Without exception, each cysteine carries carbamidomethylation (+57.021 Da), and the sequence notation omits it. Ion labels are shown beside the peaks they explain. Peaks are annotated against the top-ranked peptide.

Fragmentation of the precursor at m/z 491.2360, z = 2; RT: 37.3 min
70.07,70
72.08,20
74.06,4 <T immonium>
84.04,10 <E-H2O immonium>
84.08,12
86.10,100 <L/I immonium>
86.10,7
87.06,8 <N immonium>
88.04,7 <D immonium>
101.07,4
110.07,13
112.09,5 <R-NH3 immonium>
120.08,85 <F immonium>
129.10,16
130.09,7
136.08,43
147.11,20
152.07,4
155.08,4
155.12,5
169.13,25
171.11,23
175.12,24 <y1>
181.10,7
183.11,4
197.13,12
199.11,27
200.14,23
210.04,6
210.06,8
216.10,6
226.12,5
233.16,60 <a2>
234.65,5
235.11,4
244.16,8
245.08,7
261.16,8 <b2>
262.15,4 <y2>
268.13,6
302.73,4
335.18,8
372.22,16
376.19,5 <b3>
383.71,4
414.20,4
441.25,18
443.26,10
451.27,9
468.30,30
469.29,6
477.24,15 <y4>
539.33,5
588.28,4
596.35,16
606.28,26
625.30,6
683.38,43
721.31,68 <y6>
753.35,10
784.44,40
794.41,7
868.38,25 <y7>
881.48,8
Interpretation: LFDETNSR
Posterior probability: 99%
Other candidates: none found
Formula: C41H64N12O16
Monoisotopic mass: 980.4563 Da
Precursor mass error: +1.1 ppm
Share of listed intensity explained: 39%
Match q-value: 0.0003
Species: Caenorhabditis elegans

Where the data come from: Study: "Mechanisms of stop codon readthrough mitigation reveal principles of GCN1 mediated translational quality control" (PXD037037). Organisms in this study: Caenorhabditis elegans and Homo sapiens. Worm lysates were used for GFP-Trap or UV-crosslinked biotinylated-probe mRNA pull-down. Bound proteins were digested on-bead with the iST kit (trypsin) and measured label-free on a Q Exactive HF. The protease used was trypsin. Instrument: Q Exactive HF (fragmentation by HCD).